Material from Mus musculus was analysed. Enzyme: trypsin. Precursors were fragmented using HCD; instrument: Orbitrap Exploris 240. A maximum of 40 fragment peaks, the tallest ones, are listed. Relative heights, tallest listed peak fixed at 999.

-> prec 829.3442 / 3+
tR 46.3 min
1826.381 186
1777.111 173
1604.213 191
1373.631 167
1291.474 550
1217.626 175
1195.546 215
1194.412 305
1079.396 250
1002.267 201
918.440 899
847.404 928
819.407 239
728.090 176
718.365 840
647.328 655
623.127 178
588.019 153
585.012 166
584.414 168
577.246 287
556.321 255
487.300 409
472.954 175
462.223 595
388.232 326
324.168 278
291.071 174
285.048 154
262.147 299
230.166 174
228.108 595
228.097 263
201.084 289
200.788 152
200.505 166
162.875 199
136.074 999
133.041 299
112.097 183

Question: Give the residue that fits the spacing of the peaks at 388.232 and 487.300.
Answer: The residue mass of valine (V) is 99.068, which matches the gap of 99.068.

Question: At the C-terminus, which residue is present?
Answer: Arginine (R)

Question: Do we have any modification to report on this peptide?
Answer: Yes, report a TMT 6/10/11-plex tag on the N-terminus and carbamidomethylation on C4.

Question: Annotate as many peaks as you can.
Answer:
y2 +SR	262.147
y4 +AE	462.223
y5 +D	577.246
y9	1079.396
y10 +D	1194.412
y11 +P	1291.474
b2 +[TMT6plex]-AS	388.232
b3 +V	487.300
b4 +C[Carbamidomethyl]	647.328
b5 +A	718.365
b6 +E	847.404
b7 +A	918.440
b9 +YN	1195.546
a6	819.407
internal AE	201.084
immonium C(cam)	133.041
immonium Y	136.074
intact tag	230.166

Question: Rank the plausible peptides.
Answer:
- [TMT6plex]-ASVC[Carbamidomethyl]AEAYNPDEEEDDAESR, firm

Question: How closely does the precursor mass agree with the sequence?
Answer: A theoretical m/z of 829.3536 puts the error at -11.3 ppm.

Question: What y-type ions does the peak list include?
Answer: y2, y4, y5, y9, y10 and y11.

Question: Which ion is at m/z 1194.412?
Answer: It is y10 at m/z 1194.412: the last 10 residues (DEEEDDAESR), charge 1+.

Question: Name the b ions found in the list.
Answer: b2, b3, b4, b5, b6, b7 and b9.